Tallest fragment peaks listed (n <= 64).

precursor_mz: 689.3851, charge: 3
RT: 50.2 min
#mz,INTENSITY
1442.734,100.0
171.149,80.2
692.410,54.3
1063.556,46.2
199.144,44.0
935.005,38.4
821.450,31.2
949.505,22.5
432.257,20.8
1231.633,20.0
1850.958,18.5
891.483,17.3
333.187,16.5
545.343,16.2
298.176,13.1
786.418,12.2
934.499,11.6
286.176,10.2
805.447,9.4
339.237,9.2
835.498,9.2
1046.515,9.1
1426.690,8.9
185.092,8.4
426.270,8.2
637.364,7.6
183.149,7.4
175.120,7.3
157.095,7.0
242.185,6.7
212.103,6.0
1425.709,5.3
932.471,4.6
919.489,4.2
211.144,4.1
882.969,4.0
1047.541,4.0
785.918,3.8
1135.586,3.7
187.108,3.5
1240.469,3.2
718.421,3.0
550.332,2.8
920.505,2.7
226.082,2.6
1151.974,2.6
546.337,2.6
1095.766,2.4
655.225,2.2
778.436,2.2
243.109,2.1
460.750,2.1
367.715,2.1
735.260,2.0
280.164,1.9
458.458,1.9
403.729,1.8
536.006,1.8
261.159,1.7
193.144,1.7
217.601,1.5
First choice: VVSPLKPNPANQEFLVSAR, probability 99%
Modifications: none; Formula: C93H152N26O27; Calculated mass: 2065.1320 Da; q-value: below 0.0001; Organism: Sordaria macrospora; Observed mass: 2065.133 Da; Order not fixed by the main ion series: P4-L5, P7-N8, P9-A10, S17-A18
Peak labels: a(2) (171.149), y(1) (175.120), int PL-CO (183.149), int SP (185.092), int VS (187.108), b(2) (199.144), int PL (211.144), int PN (212.103), int LK (242.185), int NQ (243.109), int FL (261.159), int SPL-H2O (280.164), b(3) (286.176), int SPL (298.176), y(3) (333.187), int PLK (339.237), int SPLK (426.270), y(4) (432.257), y(5) (545.343), int PLKPN (550.332), y(6) (692.410), y(14)++ (785.918), y(7) (821.450), b(8) (835.498), y(8)-NH3 (932.471), y(17)++ (934.499), y(8) (949.505), y(9)-NH3 (1046.515), y(9) (1063.556), y(11) (1231.633), y(13)-NH3 (1425.709), y(13) (1442.734), y(17)-NH3 (1850.958)

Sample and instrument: The sample was obtained from Sordaria macrospora. Conditions of this sample: strain: R19027 (wild type); genotype: wild type; genome: PRJNA391581; material: mycelium; time: 7 days; medium: BMM liquid medium; method: trypsin digestion, pH 8. The proteins were cleaved with trypsin.